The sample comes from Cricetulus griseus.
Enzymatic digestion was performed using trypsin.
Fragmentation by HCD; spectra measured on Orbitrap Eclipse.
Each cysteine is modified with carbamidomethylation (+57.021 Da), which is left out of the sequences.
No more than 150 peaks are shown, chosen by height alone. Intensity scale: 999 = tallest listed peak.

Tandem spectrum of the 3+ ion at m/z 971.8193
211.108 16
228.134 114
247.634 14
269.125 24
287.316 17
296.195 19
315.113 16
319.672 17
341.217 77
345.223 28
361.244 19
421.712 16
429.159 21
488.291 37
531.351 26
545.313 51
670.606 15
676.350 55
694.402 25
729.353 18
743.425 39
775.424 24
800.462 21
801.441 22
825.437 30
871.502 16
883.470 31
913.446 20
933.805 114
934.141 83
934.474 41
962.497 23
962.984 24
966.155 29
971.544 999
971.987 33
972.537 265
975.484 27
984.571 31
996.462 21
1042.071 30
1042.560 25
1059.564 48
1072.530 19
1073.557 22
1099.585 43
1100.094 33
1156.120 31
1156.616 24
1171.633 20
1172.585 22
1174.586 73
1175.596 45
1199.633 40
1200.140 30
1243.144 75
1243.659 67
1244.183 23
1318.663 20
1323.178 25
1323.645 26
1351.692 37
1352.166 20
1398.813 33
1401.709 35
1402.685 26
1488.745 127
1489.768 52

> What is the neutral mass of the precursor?
Mass (neutral) 2912.436 Da, computed as (m/z − 1.00728) × 3.

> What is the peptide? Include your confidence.
GGPGCSSLDGFLTEHGPFLIQPDGITLK, 0.99

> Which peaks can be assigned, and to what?
361.24: y(3), 531.35: y(5), 743.43: y(7), 871.50: y(8), 984.57: y(9), 1398.81: y(13), 883.47: y(16)++, 1042.07: y(19)++, 1099.59: y(20)++, 1156.12: y(21)++, 1199.63: y(22)++, 1243.14: y(23)++, 1323.18: y(24)++, 1351.69: y(25)++, 933.81: y(26)+++, 269.13: b(4), 429.16: b(5), 966.16: parent-NH3+++, 315.11: internal-PGC, 934.14: y(26)+++ 13C, 934.47: y(26)+++ 13C2, 1100.09: y(20)++ 13C, 1156.62: y(21)++ 13C, 1200.14: y(22)++ 13C